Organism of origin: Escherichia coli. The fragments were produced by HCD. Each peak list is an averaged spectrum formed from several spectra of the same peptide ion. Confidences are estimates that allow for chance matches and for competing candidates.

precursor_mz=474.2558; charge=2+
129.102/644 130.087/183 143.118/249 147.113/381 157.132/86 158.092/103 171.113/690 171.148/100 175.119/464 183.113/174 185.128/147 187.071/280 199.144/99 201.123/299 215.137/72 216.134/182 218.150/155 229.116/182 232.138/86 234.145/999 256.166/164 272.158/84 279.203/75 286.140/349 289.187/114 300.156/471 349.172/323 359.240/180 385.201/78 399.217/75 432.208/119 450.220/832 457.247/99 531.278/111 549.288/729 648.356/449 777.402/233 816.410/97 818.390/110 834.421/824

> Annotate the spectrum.
- 147.113: y1 +K
- 234.145: y2 +S
- 349.172: y3 +D
- 450.220: y4 +T
- 549.288: y5 +V
- 648.356: y6 +V
- 777.402: y7 +E
- 834.421: y8 +G
- 171.113: b2 +LG
- 300.156: b3 +E
- 129.102: y1-H2O
- 130.087: y1-NH3
- 216.134: y2-H2O
- 432.208: y4-H2O
- 531.278: y5-H2O
- 816.410: y8-H2O
- 143.118: a2
- 272.158: a3
- 171.148: int VV-CO
- 183.113: int VT-H2O
- 187.071: int GE
- 199.144: int VV
- 201.123: int VT
- 229.116: int EV
- 286.140: int GEV

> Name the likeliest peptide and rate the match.
LGEVVTDSK (confidence 99%)